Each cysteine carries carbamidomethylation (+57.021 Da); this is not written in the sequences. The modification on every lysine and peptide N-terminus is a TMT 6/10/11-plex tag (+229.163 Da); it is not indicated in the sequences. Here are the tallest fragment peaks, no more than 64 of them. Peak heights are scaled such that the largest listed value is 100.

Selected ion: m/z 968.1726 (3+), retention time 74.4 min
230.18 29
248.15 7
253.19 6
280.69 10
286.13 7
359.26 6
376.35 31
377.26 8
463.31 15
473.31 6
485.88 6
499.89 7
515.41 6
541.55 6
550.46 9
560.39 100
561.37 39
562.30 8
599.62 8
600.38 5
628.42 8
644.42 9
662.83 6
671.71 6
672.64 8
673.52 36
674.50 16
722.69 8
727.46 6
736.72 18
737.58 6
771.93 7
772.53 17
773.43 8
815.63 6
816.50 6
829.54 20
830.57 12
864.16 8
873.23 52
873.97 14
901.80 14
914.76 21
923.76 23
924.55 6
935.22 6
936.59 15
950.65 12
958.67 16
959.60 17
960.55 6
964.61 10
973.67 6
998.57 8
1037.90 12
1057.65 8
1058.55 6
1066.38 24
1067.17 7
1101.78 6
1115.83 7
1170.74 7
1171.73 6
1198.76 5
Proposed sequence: REEGPAETVGSEASDTVEGVLPSK
Est. probability: 99%
Close rivals: n/a
Modifications: only the fixed ones | Molecular formula: C117[13C]8H206N30[15N]2O46 | Mass error: -0.5 ppm | Matched intensity: 67% | Bonds covered: 16 of 23 | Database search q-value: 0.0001 | Protein match: Death-inducer obliterator 1 (DIDO1, Q9BTC0) | Residues: 193-216 | Organism: Homo sapiens
Identified fragments: 280.69 -> y3++, 359.26 -> y1-NH3, 376.35 -> y1, 377.26 -> y1 iso1, 463.31 -> y2, 499.89 -> b7++, 515.41 -> b2, 550.46 -> b8++, 560.39 -> y3, 561.37 -> y3 iso1, 644.42 -> b3, 673.52 -> y4, 674.50 -> y4 iso1, 727.46 -> b12-H2O++, 736.72 -> b12++, 772.53 -> y5, 773.43 -> y5 iso1, 829.54 -> y6, 830.57 -> y6 iso1, 873.23 -> b15++, 914.76 -> b16-H2O++, 923.76 -> b16++, 958.67 -> y7, 998.57 -> b7, 1037.90 -> b18++, 1057.65 -> y8, 1058.55 -> y8 iso1, 1066.38 -> b19++, 1101.78 -> y20++, 1115.83 -> b20++, 1198.76 -> b9

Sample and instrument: Species of origin: Homo sapiens. The protease used was trypsin. These are HCD spectra acquired on Orbitrap Fusion. Expect fragment mass errors of up to 0.5 m/z.